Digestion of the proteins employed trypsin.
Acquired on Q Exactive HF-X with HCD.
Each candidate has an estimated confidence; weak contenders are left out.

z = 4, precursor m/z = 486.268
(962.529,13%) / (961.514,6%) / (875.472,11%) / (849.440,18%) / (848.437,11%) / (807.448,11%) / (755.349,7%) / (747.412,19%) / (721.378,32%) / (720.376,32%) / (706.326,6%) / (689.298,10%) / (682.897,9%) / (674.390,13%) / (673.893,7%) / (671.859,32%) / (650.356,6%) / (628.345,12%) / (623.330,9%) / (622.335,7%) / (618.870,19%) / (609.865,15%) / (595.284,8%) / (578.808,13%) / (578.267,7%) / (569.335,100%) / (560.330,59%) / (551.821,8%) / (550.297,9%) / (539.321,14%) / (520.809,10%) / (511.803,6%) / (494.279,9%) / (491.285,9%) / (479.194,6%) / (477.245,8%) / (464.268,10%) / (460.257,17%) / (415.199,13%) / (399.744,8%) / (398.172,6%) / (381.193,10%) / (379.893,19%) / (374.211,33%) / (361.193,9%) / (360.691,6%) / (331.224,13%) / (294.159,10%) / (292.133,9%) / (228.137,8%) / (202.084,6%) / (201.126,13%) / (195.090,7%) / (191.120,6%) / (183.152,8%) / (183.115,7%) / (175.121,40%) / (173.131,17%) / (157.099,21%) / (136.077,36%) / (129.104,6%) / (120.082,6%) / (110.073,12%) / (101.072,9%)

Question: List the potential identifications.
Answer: VGGSNYQVPIEVRPDRR
ID confidence: 0.99

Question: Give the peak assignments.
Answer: 101.07 (imm Q) | 129.10 (a2) | 136.08 (imm Y) | 157.10 (b2) | 175.12 (y1) | 202.08 (internal-SN) | 228.14 (internal-QV) | 292.13 (internal-YQ) | 331.22 (y2) | 379.89 (y9+++) | 398.17 (b5-NH3) | 399.74 (y6++) | 415.20 (b5) | 464.27 (y7++) | 511.80 (y8-H2O++) | 520.81 (y8++) | 560.33 (y9-H2O++) | 569.34 (y9++) | 578.27 (b6) | 609.87 (y10-H2O++) | 618.87 (y10++) | 673.89 (y11-H2O++) | 674.39 (y11-NH3++) | 682.90 (y11++) | 689.30 (b7-NH3) | 706.33 (b7) | 875.47 (b16-H2O++)
Likely co-fragmented peptide: LSVGHIQPYSTPR, 3+, precursor 485.60. Ions: 201.13 (b2) | 460.26 (y4) | 494.28 (b5) | 720.38 (y6) | 848.44 (y7)